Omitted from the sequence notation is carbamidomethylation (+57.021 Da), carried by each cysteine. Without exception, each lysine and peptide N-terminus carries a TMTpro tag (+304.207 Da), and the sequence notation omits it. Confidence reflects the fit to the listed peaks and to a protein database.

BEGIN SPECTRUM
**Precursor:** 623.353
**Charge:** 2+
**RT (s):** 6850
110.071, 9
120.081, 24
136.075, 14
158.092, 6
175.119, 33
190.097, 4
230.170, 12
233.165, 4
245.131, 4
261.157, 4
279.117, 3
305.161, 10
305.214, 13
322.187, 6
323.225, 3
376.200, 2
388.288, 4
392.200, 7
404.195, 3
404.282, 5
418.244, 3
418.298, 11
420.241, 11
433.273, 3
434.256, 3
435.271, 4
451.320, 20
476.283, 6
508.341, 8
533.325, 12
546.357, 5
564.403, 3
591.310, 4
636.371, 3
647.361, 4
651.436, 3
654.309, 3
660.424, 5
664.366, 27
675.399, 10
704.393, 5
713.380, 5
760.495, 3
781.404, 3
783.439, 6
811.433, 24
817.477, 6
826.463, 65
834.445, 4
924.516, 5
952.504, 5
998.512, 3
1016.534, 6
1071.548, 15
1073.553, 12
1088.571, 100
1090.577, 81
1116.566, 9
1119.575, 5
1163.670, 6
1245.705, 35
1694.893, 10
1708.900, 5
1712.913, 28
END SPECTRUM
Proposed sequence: DLMFIFR (good, 85%); else DIMFLFR (speculative, 10%)
Mass alone cannot separate the I and L versions.
Elemental formula: C53[13C]7H93N11[15N]2O13S | Monoisotopic mass: 1244.6912 Da | Explained intensity: 39% | Bond coverage: 6 of 6 | Stretches of unproven order: none
Peak identities under the best match: 175.119 y1 | 322.187 y2 | 435.271 y3 | 713.380 y5 | 826.463 y6 | 420.241 b1 | 533.325 b2 | 664.366 b3 | 811.433 b4 | 924.516 b5 | 158.092 y1-NH3 | 305.161 y2-NH3 | 418.244 y3-NH3 | 636.371 a3 | 783.439 a4 | 1245.705 prec | 392.200 int(LMF) | 120.081 immonium F | 305.214 cleaved tag

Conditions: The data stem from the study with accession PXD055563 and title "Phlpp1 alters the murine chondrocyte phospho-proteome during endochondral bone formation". Species of origin: Mus musculus. Sample details: material: chondrocytes; extract: total protein (unenriched); fraction: 09. Protein digestion was performed with trypsin. Acquisition instrument: Orbitrap Fusion Lumos.